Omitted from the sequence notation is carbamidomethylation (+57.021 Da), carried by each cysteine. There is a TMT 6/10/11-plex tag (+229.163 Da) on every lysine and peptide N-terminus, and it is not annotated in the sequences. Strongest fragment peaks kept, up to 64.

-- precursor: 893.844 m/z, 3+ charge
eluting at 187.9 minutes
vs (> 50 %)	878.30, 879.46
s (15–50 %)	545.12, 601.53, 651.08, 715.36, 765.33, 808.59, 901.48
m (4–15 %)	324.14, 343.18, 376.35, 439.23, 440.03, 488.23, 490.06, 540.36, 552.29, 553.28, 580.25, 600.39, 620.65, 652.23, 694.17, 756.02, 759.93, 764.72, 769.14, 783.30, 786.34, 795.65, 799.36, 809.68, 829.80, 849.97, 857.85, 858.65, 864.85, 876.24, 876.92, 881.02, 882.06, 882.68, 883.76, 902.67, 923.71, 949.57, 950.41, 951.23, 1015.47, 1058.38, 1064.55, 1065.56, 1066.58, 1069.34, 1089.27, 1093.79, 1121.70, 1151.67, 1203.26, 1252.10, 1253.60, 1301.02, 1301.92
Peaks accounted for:
y3 +YTR	439.23
y4 +T	540.36
y7 +PLQ	878.30
y9 +DA	1064.55
y10 +S	1151.67
b1 +L	343.18
b5	765.33
b7^2 +LP	488.23
b11^2	715.36
b12^2 +V	764.72
b13^2 +S	808.59
b12-H2O^2	756.02
b13-H2O^2	799.36
b10^2 or y5-NH3	651.08
y16^2 or b15^2	901.48
y7+i	879.46
y9+i	1065.56
Sequences that fit: {"LPPDLLPILVEVSDAPLQTYTR": 0.99}
PTMs: only the fixed ones; Formula: C121[13C]4H204N27[15N]O36; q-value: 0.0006; Order not shown by the fragments: P2-L5, L6-P7, I8-E11, D14-A15, P16-Q18, Y20-R22

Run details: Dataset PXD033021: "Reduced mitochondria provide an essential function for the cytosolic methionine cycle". The biological source of the sample is Paratrimastix pyriformis. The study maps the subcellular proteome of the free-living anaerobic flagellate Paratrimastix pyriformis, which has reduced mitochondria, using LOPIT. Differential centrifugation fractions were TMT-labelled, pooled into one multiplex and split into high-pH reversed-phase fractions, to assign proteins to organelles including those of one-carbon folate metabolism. Conditions of this sample: material: cells; tmt channels: differential centrifugation subcellular fractions (LOPIT). Protease used: trypsin. Spectra from Orbitrap Fusion, fragmentation method CID. Low-resolution MS/MS; allow 0.5 m/z on fragment masses.